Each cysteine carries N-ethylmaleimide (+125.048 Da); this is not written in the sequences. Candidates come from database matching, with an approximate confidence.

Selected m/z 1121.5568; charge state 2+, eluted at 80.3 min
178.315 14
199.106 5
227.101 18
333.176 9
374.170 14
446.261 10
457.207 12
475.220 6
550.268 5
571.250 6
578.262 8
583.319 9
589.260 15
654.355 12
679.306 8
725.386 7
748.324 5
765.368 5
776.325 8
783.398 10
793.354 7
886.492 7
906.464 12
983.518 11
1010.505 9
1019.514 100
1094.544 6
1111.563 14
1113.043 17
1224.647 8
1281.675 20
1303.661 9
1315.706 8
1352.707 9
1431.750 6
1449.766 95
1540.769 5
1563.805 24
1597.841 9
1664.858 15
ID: GFPEFTNPAGLQSLEAHLADK
Probability correct: 99%
Could also be: none
Calculated mass: 2241.1066 Da | Cleavages seen: 15 of 20 | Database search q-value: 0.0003 | Neutral mass: 2241.099 Da | Order taken from the database: G1-F2, P3-E4, S13-L14, A19-K21
Fragment ions: 333.176 is y3+, 446.261 is y4+, 583.319 is y5+, 654.355 is y6+, 783.398 is y7+, 983.518 is y9+, 1111.563 is y10+, 1224.647 is y11+, 1281.675 is y12+, 1352.707 is y13+, 1449.766 is y14+, 725.386 is y14++, 1563.805 is y15+, 1664.858 is y16+, 906.464 is y17++, 1019.514 is y19++, 578.262 is b5+, 679.306 is b6+, 793.354 is b7+, 1094.544 is y10-NH3+, 1431.750 is y14-H2O+, 1010.505 is y19-H2O++, 776.325 is b7-NH3+, 550.268 is a5+, 1113.043 is precursor-NH3++, 199.106 is PE-CO internal, 227.101 is PE internal, 374.170 is FPE internal, 475.220 is PEFT internal, 589.260 is PEFTN internal

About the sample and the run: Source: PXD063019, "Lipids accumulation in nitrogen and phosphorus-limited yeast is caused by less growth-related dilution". Organisms in this study: Yarrowia lipolytica and Rhodotorula toruloides. The sample: strain: IFO0880; material: cells; method: label-free data-dependent acquisition, Orbitrap Fusion Lumos. Digestion: trypsin. Ion dissociation was performed by HCD.